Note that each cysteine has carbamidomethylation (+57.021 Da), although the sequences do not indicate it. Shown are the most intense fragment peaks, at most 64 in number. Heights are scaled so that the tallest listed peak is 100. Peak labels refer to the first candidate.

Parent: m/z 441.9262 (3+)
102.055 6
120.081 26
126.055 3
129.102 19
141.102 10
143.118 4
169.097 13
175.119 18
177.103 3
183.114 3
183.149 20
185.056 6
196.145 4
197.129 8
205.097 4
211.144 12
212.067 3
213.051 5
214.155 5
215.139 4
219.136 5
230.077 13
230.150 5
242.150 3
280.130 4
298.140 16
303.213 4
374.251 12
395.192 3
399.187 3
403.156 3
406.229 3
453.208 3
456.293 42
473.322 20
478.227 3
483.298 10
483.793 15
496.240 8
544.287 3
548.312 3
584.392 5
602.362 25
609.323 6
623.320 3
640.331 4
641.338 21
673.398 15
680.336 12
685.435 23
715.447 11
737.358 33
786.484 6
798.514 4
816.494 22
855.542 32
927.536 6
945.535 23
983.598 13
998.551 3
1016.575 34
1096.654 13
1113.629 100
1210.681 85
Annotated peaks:
175.119 y1
303.213 y2
374.251 y3
473.322 y4
602.362 y5
715.447 y6
816.494 y7
945.535 y8
1016.575 y9
1113.629 y10
1210.681 y11
211.144 b2
609.323 b6
456.293 y4-17
548.312 y10-18^2
183.149 a2
141.102 internal-PA-28
169.097 internal-PA
197.129 internal-TL-18
215.139 internal-TL
280.130 internal-PAE-18
298.140 internal-PAE
395.192 internal-PPAE
399.187 internal-PAET
496.240 internal-PPAET
102.055 immonium E
Ranking:
- IPPAETLEVAKR (very strong, 99%)
Elemental formula: C59H102N16O18 | Monoisotopic mass: 1322.7558 Da | Precursor mass error: +0.7 ppm | Matched intensity: 60% | Backbone bonds with an ion: 11 of 11 | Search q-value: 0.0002 | Order taken from the database: none

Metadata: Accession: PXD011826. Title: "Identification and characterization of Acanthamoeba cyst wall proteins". Sample from Acanthamoeba castellanii str. Neff. Sample conditions: strain: Neff; material: purified mature cyst walls. Digestion protease: trypsin.